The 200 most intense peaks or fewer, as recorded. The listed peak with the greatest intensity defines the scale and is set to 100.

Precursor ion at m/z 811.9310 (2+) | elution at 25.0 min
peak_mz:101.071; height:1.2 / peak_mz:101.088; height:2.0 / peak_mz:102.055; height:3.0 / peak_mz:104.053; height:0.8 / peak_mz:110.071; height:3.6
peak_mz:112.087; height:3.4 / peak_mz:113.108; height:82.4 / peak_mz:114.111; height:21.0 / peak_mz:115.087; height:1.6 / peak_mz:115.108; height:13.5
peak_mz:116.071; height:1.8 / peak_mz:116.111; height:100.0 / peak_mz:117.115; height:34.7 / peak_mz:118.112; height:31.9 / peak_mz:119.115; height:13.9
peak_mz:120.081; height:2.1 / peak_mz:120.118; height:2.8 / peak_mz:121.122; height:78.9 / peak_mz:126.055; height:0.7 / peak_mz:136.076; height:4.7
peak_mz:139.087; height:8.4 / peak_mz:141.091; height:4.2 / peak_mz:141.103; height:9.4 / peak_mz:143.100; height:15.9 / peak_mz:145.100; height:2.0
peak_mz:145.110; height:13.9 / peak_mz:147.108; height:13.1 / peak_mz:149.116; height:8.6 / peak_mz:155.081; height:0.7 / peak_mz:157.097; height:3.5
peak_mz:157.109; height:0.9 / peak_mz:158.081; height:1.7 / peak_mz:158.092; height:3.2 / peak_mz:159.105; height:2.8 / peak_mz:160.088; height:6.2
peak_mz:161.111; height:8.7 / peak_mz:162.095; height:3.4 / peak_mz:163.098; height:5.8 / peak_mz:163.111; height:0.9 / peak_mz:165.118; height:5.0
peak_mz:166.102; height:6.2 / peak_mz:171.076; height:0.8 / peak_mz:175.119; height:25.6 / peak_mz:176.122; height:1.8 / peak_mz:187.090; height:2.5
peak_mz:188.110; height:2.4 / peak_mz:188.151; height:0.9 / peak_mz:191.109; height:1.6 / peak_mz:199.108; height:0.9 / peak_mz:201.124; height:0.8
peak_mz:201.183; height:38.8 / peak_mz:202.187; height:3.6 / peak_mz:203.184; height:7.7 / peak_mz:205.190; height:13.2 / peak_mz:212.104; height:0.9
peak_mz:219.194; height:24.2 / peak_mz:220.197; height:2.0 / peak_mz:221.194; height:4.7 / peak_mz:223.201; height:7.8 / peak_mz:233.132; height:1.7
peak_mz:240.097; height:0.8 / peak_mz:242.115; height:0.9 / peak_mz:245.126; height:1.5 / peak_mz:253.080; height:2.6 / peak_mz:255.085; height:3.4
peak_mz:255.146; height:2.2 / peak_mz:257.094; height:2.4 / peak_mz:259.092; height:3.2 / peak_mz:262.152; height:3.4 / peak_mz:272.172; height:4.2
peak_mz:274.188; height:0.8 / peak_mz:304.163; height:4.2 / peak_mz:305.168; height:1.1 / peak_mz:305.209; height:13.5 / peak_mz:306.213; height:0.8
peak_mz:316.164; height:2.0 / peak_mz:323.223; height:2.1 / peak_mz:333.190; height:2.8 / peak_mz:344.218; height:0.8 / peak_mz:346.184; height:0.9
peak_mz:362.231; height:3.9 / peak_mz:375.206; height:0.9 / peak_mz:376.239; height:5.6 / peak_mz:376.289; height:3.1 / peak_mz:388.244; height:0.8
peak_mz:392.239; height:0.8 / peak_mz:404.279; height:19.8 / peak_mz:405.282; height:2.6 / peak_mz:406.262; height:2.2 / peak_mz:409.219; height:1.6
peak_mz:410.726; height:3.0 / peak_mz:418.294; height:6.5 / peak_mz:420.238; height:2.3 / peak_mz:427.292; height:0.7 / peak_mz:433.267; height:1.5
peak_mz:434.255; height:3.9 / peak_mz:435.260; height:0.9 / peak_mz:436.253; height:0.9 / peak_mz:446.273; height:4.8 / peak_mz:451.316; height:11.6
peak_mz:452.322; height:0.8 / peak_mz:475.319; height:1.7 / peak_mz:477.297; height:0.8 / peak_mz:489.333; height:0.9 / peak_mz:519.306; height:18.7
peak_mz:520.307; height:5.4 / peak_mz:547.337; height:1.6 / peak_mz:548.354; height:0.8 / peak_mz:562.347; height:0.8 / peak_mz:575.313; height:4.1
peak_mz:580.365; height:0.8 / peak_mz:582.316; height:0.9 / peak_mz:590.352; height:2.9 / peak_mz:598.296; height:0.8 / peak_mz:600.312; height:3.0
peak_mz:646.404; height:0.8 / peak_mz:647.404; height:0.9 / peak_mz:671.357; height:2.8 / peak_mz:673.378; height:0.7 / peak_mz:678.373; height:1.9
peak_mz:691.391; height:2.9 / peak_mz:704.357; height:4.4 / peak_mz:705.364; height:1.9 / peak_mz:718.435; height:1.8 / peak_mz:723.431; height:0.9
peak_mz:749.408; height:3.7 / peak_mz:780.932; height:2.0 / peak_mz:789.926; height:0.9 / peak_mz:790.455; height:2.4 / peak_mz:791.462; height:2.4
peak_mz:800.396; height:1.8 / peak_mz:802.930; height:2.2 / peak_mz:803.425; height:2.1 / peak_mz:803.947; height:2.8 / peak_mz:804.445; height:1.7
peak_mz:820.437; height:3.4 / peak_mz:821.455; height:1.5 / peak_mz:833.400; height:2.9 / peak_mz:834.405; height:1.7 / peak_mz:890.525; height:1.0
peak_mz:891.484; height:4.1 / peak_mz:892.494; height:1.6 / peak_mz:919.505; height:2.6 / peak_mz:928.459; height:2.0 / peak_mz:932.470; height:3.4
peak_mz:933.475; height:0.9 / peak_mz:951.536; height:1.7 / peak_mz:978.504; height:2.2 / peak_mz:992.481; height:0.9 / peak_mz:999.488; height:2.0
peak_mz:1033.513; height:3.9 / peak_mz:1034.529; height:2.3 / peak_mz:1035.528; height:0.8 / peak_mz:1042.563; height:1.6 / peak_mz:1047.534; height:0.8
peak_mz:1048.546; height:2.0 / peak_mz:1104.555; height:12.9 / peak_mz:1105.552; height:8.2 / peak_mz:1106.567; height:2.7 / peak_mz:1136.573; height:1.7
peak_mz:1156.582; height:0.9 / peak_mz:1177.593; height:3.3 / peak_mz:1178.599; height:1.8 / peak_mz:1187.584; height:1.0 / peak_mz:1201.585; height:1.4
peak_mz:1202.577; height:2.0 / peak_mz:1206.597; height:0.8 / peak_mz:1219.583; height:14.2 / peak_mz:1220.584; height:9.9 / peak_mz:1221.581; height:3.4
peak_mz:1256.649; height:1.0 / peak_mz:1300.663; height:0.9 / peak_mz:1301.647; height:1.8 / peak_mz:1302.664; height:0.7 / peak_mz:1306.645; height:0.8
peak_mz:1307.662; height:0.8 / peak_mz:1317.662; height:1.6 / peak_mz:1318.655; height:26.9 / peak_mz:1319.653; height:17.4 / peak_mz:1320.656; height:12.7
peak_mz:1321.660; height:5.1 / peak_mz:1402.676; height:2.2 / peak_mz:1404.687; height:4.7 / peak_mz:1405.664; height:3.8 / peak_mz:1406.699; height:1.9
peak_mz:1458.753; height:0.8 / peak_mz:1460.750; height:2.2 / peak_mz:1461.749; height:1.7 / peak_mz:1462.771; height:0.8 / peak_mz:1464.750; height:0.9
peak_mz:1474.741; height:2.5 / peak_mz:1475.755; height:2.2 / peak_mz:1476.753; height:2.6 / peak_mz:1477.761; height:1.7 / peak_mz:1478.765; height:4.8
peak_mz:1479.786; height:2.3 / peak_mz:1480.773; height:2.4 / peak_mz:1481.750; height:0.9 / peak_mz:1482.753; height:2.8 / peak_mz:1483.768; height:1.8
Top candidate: (itraq8)-VDATVEEEIASR
Chance of being right: 0.99
Modified residues: an iTRAQ 8-plex tag on the N-terminus | Explained intensity: 52% | Backbone bonds with an ion: 11 of 11 | Source protein: Protein disulfide-isomerase A4 (A0A3Q1FRL3) | Protein's organism: Acanthochromis polyacanthus
Assigned peaks:
y1	175.119
y2	262.152
y3	333.190
y4	446.273
y5	575.313
y6	704.357
y7	833.400
y8	932.470
y9	1033.513
y10	1104.555
y11	1219.583
b1	404.279
b2	519.306
b3	590.352
b4	691.391
b5	790.455
b6	919.505
b7	1048.546
b8	1177.593
y1-H2O	157.109
y1-NH3	158.092
y2-NH3	245.126
y3-NH3	316.164
y11-H2O	1201.585
b4-H2O	673.378
a1	376.289
a3	562.347
precursor-H2O 2+	802.930
imm E	102.055
imm R-NH3	112.087
reporter	113.108
reporter	114.111
reporter	115.108
reporter	116.111
reporter	117.115
reporter	118.112
reporter	119.115
reporter	120.118
reporter	121.122
y1 isotope	176.122
b1 isotope	405.282
b2 isotope	520.307
y6 isotope	705.364
b5 isotope	791.462
precursor-H2O 2+ isotope	803.425
y7 isotope	834.405
y8 isotope	933.475
y10 isotope	1105.552
b8 isotope	1178.599
y11 isotope	1220.584
y11 2nd isotope	1221.581

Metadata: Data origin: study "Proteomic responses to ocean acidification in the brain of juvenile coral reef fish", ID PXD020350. Material from Acanthochromis polyacanthus was analysed. Recorded for this sample: material: whole brain; time: juvenile, 5 weeks old; extract: protein, tryptic peptides, SCX fractionated; mixed channels: control and elevated CO2 (short-term, long-term, inter-generational) for sensitive and tolerant parental phenotypes. Cleavage enzyme: trypsin. Spectra from Q Exactive HF.